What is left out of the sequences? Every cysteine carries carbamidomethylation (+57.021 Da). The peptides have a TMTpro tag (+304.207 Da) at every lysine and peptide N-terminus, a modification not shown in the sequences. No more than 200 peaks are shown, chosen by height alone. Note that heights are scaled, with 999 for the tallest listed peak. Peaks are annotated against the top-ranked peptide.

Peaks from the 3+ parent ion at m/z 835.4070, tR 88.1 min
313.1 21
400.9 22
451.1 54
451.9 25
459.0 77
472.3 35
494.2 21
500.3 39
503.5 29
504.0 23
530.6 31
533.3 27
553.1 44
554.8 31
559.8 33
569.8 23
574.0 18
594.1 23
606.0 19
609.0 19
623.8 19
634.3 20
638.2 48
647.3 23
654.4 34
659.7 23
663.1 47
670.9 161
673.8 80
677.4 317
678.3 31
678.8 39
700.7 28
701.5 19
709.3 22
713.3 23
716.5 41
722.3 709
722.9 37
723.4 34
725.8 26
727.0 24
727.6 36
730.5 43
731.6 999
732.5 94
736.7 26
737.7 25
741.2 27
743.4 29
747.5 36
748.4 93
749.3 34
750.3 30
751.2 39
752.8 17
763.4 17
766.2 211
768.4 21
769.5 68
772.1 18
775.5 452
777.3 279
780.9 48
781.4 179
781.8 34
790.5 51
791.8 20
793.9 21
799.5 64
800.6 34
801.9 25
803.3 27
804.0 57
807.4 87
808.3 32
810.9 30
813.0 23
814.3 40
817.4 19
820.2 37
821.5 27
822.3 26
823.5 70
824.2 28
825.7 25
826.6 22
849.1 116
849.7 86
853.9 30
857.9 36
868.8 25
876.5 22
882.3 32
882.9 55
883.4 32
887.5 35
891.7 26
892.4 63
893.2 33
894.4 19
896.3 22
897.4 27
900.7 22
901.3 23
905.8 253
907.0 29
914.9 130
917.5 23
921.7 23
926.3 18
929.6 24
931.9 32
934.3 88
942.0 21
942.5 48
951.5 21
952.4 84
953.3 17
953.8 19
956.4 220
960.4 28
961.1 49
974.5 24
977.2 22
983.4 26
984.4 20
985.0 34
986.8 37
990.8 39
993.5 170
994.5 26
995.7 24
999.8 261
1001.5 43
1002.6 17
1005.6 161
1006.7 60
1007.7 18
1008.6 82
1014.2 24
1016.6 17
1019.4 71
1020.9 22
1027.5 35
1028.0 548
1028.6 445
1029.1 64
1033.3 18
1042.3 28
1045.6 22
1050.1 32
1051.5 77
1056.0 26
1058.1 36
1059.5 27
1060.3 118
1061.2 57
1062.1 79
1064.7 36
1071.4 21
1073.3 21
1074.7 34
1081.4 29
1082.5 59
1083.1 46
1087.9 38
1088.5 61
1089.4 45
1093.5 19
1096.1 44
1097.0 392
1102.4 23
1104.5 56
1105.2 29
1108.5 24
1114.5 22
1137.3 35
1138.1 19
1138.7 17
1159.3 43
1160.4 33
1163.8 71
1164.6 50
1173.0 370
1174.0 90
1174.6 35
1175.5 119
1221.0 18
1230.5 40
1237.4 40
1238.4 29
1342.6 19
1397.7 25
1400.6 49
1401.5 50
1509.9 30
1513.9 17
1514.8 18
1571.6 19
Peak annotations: 313.1 y2 +MY | 952.4 y8 | 1108.5 y9 +R | 1400.6 y11 +YE | 533.3 b2 +VE | 748.4 b5 +GGT | 1005.6 b7 +WA | 1104.5 b8 +V | 956.4 b14++ | 999.8 b15++ +S | 1028.0 b16++ +G | 1097.0 b17++ +H | 731.6 b17+++ | 775.5 b18+++ +M | 934.3 b6 or y8-H2O | 749.3 b5 13C | 953.3 y8 13C | 1006.7 b7 13C | 1401.5 y11 13C
Best hit: VEGGTWAVYERPNFSGHMY, 99%
Modified residues: only the fixed ones
Molecular formula: C108[13C]7H163N27[15N]2O32S
Theoretical neutral mass: 2503.1915 Da
Precursor mass error: +3.1 ppm
Matched intensity: 28%
Cleavages seen: 11 of 18
Taxon: Mus musculus
Observed mass: 2503.199 Da
Termini: one end was not made by the enzyme

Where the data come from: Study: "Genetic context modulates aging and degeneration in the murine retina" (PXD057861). The biological material was derived from Mus musculus. Proteomics part of a multi-omics study of retinal aging across nine genetically diverse mouse strains (C57BL/6J, 129S1/SvImJ, NZO/HlLtJ, WSB/EiJ, CAST/EiJ, PWK/PhJ, NOD/ShiLtJ, A/J, BALB/cJ) at 4, 12 and 18+ months in both sexes. Retinal samples were randomized into TMTpro 16-plex multiplexes with a pooled carrier channel, so each run mixes strains and ages. Conditions of this sample: material: retina; mixed conditions: nine mouse strains at 4, 12 and 18 months, both sexes, plus pooled carrier channel. The proteins underwent trypsin digestion. Precursors were fragmented using CID; instrument: Orbitrap Eclipse. MS2 resolution: low (0.5 m/z tolerance).